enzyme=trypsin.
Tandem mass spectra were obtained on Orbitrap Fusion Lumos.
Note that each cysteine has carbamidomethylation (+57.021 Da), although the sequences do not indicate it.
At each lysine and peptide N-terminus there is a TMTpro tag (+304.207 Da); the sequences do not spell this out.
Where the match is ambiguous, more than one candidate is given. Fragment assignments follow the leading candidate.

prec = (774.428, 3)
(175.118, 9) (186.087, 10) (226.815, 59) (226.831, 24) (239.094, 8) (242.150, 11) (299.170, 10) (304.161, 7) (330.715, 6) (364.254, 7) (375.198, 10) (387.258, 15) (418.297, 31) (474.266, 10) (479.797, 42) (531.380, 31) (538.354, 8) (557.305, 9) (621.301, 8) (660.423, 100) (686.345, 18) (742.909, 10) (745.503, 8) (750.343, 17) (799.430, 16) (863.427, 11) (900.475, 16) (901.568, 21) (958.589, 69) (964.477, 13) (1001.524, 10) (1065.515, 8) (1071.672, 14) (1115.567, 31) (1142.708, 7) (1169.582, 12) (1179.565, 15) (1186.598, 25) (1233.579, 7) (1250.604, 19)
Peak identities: y1 at 175.118, y2 at 304.161, y3 at 375.198, y4 at 474.266, y5 at 621.301, y6 at 750.343, y7 at 863.427, y8 at 964.477, y9 at 1065.515, y10 at 1179.565, y11 at 1250.604, b1 at 418.297, b2 at 531.380, b3 at 660.423, b5 at 901.568, b6 at 958.589, b7 at 1071.672, b8 at 1142.708, y5-CH4SO at 557.305, y6-CH4SO at 686.345, y7-CH4SO at 799.430, y8-CH4SO at 900.475, y9-CH4SO at 1001.524, y10-CH4SO at 1115.567, y11-CH4SO at 1186.598, y11-NH3 at 1233.579, int(QG) at 186.087, int(LQ) at 242.150, int(LQG) at 299.170
Possible sequences: {"LLELQGIANTTLEM(ox)VAER": "99%"}
Modified residues: oxidation on M14
Monoisotopic mass: 2320.2633 Da
Backbone bonds with an ion: 16 of 17
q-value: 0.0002
Precursor neutral mass: 2320.262 Da
Residues whose order the peaks leave open: L4-Q5